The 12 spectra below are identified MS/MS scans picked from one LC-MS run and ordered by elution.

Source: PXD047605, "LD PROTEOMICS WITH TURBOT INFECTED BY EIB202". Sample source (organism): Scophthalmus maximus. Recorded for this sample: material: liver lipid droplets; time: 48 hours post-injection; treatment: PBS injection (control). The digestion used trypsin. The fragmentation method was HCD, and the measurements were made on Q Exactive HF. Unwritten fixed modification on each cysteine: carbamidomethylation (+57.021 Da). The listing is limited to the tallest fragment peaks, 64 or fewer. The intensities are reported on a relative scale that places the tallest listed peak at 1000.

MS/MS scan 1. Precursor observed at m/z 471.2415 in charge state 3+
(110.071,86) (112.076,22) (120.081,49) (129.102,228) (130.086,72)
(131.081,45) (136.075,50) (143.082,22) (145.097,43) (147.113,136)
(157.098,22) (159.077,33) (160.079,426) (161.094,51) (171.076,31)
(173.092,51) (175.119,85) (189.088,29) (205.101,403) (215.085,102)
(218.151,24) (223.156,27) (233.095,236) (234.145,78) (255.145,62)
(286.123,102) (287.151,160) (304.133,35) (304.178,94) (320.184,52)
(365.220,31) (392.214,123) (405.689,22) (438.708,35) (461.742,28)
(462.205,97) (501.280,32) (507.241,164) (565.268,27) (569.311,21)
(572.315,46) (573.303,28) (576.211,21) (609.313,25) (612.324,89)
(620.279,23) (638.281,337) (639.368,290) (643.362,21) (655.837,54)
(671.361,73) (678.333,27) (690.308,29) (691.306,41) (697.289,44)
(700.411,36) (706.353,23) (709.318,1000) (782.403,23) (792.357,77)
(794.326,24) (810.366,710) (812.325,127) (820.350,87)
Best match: TSSSYSVKASAAPR [0.90]
Modified residues: none | Elemental formula: C59H98N18O22
Assignments:
mz,ion
136.08,immonium Y
161.09,a2
171.08,b2-H2O
175.12,y1
189.09,b2
255.15,y2-NH3
501.28,y5
572.32,y6
612.32,y12^2+
655.84,y13^2+
700.41,y7
Apparently also in the isolation window: MTAMDSASK/2 at m/z 471.21, with y1 147.11, b2 233.10, y2 234.15, b3 304.13, y4 392.21, y5 507.24, y6 638.28, y7 709.32, y8 810.37

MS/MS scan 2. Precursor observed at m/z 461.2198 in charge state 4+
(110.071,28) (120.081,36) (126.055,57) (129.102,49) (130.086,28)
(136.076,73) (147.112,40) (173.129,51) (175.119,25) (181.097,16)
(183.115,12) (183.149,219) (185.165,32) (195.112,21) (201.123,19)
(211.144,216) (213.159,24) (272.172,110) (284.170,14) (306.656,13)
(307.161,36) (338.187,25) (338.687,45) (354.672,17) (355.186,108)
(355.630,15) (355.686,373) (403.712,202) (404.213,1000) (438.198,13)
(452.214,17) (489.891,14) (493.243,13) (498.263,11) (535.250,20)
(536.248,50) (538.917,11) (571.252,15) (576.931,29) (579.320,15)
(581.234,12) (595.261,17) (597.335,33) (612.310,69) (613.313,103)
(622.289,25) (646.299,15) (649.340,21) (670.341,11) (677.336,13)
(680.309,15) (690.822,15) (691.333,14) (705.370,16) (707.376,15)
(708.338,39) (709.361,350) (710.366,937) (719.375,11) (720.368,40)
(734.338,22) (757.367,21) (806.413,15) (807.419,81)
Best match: LNFSHGSHEYHGESIK [0.90]
Modified residues: none | Elemental formula: C81H116N24O26
Assignments:
mz,ion
110.07,immonium H
120.08,immonium F
129.10,y1-H2O
130.09,y1-NH3
136.08,immonium Y
147.11,y1
489.89,y13^3+
538.92,y14^3+
576.93,y15^3+
622.29,y11^2+
670.34,y6
690.82,y12^2+
734.34,y13^2+

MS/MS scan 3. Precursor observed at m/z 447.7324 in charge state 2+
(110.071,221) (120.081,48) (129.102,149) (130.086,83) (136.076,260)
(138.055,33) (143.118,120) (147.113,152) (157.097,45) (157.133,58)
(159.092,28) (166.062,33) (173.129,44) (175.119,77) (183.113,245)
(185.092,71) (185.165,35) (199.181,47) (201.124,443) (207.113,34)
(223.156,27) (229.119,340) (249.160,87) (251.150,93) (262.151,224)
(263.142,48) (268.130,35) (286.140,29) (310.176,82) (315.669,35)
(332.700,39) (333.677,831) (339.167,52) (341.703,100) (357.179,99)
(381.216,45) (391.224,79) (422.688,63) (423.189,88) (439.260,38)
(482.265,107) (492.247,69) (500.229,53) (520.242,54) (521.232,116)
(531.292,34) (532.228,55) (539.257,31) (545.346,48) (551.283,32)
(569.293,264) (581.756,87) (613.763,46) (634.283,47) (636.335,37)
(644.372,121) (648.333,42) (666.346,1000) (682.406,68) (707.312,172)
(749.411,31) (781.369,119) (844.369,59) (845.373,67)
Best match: LDPSTAYK [0.99]
Modified residues: none | Elemental formula: C40H63N9O14
Assignments:
mz,ion
129.10,y1-H2O
130.09,y1-NH3
136.08,immonium Y
147.11,y1
157.10,internal PS-CO
185.09,internal PS
201.12,a2
229.12,b2
268.13,internal PST-H2O
286.14,internal PST
310.18,y2
333.68,y6^2+
357.18,internal PSTA
381.22,y3
423.19,internal STAY
482.27,y4
520.24,internal PSTAY
551.28,y5-H2O
569.29,y5
648.33,y6-H2O
666.35,y6
781.37,y7

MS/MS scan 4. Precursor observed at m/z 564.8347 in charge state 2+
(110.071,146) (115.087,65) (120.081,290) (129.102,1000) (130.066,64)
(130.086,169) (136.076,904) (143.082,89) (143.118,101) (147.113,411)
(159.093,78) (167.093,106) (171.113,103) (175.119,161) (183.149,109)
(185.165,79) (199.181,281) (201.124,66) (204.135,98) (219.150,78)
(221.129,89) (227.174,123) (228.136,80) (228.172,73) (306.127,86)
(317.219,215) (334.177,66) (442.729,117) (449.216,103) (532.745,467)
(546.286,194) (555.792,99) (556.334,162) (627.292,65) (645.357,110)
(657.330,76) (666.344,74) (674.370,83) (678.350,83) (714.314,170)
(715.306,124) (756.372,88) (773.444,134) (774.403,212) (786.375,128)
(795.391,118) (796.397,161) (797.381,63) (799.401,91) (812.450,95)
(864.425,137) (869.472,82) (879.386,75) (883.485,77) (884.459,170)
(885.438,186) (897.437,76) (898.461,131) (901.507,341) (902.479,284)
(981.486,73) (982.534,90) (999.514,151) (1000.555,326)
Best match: KVQVELDGLK [0.99]
Modified residues: none | Elemental formula: C50H89N13O16
Assignments:
mz,ion
129.10,y1-H2O
130.09,y1-NH3
147.11,y1
228.17,b2
317.22,y3
674.37,y6
773.44,y7
812.45,b7
869.47,b8
883.49,y8-H2O
884.46,y8-NH3
901.51,y8
1000.56,y9

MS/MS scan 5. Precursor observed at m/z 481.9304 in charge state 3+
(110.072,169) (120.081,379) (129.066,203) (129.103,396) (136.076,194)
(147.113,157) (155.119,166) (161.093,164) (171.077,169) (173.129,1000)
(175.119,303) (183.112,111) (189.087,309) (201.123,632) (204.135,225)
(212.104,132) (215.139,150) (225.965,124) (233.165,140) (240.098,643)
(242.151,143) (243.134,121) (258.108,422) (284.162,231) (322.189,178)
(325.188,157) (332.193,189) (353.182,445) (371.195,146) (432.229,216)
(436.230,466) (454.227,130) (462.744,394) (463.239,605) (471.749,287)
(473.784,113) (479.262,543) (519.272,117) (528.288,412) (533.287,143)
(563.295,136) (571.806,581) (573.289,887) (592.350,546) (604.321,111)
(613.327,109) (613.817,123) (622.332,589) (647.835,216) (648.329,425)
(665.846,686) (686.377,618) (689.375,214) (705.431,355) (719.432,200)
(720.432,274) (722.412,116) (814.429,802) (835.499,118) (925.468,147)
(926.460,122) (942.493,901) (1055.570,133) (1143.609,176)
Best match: LSTSIQQLHNFR [0.99]
Modified residues: none | Elemental formula: C63H102N20O19
Assignments:
mz,ion
110.07,immonium H
120.08,immonium F
161.09,internal ST-CO
171.08,internal ST-H2O
173.13,a2
175.12,y1
183.11,b2-H2O
189.09,internal ST
201.12,b2
242.15,internal IQ
284.16,b3-H2O
322.19,y2
371.20,b4-H2O
436.23,y3
463.24,y7-NH3^2+
471.75,y7^2+
528.29,y8^2+
563.30,y9-NH3^2+
571.81,y9^2+
573.29,y4
613.33,b6-NH3
613.82,y10-NH3^2+
622.33,y10^2+
665.85,y11^2+
686.38,y5
814.43,y6
925.47,y7-NH3
942.49,y7
1055.57,y8

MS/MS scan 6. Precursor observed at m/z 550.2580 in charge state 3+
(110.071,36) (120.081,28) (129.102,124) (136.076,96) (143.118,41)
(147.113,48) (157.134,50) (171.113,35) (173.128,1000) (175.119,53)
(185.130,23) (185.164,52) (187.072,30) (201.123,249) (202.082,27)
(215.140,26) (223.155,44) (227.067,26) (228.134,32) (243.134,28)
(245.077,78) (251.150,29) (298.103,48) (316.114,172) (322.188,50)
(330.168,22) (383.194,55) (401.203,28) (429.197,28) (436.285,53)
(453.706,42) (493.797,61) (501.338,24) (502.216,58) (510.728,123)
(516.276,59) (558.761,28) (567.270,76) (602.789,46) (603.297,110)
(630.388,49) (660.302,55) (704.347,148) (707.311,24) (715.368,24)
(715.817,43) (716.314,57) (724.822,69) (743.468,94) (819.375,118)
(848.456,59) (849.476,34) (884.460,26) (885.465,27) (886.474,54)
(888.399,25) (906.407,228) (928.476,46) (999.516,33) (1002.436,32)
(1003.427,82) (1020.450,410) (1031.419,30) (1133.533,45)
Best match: SLEDAINSDTSGHFR [0.99]
Modified residues: none | Elemental formula: C68H105N21O27
Assignments:
mz,ion
110.07,immonium H
120.08,immonium F
157.13,internal AI-CO
173.13,a2
175.12,y1
185.13,internal AI
187.07,internal DA
201.12,b2
202.08,internal NS
215.14,internal LE-CO
227.07,internal ED-H2O
228.13,internal IN
243.13,internal LE
245.08,internal ED
298.10,internal EDA-H2O
316.11,internal EDA
322.19,y2
330.17,b3
429.20,internal LEDA
453.71,y8^2+
502.22,y9-NH3^2+
510.73,y9^2+
558.76,y10-NH3^2+
567.27,y10^2+
602.79,y11^2+
603.30,y5
660.30,y12^2+
704.35,y6
715.82,y13-H2O^2+
716.31,y13-NH3^2+
724.82,y13^2+
819.38,y7
888.40,y8-H2O
906.41,y8
1002.44,y9-H2O
1003.43,y9-NH3
1020.45,y9
1133.53,y10

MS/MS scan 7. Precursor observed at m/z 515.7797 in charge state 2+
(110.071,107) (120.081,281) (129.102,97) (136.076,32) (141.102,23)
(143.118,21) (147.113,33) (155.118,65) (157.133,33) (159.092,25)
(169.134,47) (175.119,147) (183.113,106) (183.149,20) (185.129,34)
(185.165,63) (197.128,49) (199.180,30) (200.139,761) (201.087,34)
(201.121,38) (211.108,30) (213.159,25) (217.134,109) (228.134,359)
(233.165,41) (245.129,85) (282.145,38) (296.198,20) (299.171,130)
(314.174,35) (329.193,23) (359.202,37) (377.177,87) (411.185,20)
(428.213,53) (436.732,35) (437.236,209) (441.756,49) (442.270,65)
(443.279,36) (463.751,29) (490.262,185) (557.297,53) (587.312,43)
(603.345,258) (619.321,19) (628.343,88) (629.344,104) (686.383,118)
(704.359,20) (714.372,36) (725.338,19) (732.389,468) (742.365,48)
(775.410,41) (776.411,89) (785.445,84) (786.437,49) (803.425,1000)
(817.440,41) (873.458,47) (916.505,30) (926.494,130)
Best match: NLAEILSDR [0.99]
Modified residues: none | Elemental formula: C43H75N13O16
Assignments:
mz,ion
157.13,internal LA-CO
175.12,y1
185.13,internal LA
200.14,a2
201.09,internal AE
211.11,b2-NH3
228.13,b2
282.15,b3-NH3
299.17,b3
377.18,y3
411.19,b4-NH3
428.21,b4
490.26,y4
603.35,y5
714.37,y6-H2O
732.39,y6
803.43,y7
916.51,y8

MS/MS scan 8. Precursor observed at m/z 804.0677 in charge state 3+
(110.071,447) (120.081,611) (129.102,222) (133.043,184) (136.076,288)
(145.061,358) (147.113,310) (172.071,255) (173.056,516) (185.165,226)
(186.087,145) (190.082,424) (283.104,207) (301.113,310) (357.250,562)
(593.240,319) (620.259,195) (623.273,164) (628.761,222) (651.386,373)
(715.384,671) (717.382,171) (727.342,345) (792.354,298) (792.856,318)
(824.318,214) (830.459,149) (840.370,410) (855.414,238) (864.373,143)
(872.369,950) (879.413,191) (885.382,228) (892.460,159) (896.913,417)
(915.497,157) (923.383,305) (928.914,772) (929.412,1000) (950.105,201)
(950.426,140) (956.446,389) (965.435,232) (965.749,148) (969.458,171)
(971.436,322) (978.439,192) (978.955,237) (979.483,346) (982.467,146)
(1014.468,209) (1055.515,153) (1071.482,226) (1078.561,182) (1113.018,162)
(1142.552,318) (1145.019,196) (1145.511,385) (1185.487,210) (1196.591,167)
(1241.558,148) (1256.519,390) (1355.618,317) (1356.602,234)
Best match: VIGFHYLGPNAGEVTQGFGTAM[Oxidation]K [0.90]
Modified residues: oxidation on M22 | Elemental formula: C109H164N28O32S
Assignments:
mz,ion
110.07,immonium H
120.08,immonium F
129.10,y1-H2O
136.08,immonium Y
147.11,y1
185.17,a2
717.38,b6
727.34,y7
830.46,b7
855.41,y8
956.45,y9
1055.52,y10
1241.56,y12
Apparently also in the isolation window: DGQEEQHVFDAVICCSGHYTYPNM[Oxidation]PLK/4 at m/z 803.60, with b2 173.06, b3 301.11, y3 357.25, y6 715.38, b7 824.32, b8 923.38, y8 979.48, y9 1142.55, b11 1256.52

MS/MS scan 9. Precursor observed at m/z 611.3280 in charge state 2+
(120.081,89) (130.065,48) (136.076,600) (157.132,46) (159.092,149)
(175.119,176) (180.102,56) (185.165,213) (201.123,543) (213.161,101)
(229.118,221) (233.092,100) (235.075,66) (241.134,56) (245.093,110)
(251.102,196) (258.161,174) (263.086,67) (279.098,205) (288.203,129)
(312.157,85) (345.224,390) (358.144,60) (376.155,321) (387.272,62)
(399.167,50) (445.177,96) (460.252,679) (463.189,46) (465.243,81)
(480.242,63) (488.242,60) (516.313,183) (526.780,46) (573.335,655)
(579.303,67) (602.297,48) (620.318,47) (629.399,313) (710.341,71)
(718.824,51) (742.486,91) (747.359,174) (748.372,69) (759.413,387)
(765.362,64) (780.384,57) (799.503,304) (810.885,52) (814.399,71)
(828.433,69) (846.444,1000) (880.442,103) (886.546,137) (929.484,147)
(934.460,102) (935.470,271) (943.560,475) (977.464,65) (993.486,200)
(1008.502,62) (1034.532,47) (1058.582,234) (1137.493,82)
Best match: YDGSGLIEVLR [0.99]
Modified residues: none | Elemental formula: C54H88N14O18
Assignments:
mz,ion
136.08,immonium Y
175.12,y1
251.10,a2
279.10,b2
288.20,y2
387.27,y3
516.31,y4
629.40,y5
742.49,y6
799.50,y7
886.55,y8
934.46,b9
943.56,y9
1058.58,y10

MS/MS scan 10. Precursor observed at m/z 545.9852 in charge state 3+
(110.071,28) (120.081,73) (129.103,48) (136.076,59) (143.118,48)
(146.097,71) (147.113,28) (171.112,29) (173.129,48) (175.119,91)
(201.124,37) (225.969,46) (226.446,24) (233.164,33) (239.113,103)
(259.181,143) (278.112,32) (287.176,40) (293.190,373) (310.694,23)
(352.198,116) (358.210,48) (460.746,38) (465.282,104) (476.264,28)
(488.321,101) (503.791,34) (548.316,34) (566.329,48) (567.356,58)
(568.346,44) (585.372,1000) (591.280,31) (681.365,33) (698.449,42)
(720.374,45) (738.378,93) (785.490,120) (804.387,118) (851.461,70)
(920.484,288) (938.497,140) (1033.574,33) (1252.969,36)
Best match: THLLTDGLSIPTVLR [0.99]
Modified residues: none | Elemental formula: C73H126N20O22
Assignments:
mz,ion
110.07,immonium H
143.12,internal GL-CO
171.11,internal GL
173.13,internal LS-CO
175.12,y1
201.12,internal LS
239.11,b2
293.19,y5^2+
352.20,b3
460.75,b9-H2O^2+
465.28,b4
488.32,y4
548.32,b5-H2O
566.33,b5
567.36,y5-H2O
568.35,y5-NH3
585.37,y5
681.37,b6
698.45,y6
720.37,b7-H2O
738.38,b7
785.49,y7
851.46,b8
920.48,b9-H2O
938.50,b9
1033.57,b10-H2O

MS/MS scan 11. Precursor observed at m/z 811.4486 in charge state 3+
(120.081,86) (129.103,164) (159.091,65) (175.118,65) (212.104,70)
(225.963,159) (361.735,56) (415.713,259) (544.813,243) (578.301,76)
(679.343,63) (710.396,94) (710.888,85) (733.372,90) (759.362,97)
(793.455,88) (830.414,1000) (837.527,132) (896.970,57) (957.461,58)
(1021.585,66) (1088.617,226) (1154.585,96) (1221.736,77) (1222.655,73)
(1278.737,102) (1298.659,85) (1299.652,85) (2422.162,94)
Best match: LKGPTINLPSLSGPNLPGWDISR [0.90]
Modified residues: none | Elemental formula: C110H178N30O32
Assignments:
mz,ion
159.09,immonium W
175.12,y1
212.10,internal PN
415.71,y7^2+
733.37,y6
793.46,b16-NH3^2+
830.41,y7
837.53,b8
1021.59,b10
1154.59,y10
1221.74,b12
1278.74,b13
1298.66,y12
1299.65,y12 13C

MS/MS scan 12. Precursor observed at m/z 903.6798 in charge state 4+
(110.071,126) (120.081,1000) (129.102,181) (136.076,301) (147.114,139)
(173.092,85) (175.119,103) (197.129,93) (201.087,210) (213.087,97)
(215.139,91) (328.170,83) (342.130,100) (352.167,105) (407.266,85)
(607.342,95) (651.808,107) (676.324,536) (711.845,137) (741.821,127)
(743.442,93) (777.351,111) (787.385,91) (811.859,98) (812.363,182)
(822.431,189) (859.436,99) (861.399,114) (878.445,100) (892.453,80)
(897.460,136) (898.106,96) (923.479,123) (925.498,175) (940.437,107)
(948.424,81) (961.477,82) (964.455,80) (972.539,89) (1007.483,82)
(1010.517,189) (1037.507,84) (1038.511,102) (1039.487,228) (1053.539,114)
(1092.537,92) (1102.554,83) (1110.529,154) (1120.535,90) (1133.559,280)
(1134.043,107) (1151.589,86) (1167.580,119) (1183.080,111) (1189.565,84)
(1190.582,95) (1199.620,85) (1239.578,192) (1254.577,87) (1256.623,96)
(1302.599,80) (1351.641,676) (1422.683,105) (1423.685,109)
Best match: AEADFDKYVAEQDASVVGFFAPDESTSQAEFLK [0.90]
Modified residues: none | Elemental formula: C162H235N37O57
Assignments:
mz,ion
120.08,immonium F
129.10,y1-H2O
136.08,immonium Y
147.11,y1
173.09,a2
201.09,b2
213.09,internal PD
342.13,internal PDE
352.17,internal GFF
407.27,y3
607.34,y5
676.32,y12^2+
711.85,y13^2+
741.82,b13^2+
777.35,b7
811.86,b15-H2O^2+
812.36,b15-H2O^2+ 13C
822.43,y7
861.40,b16-H2O^2+
923.48,y8
948.42,b18^2+
1010.52,y9
1039.49,b9
1110.53,b10
1254.58,y11
1351.64,y12
1422.68,y13
1423.69,y13 13C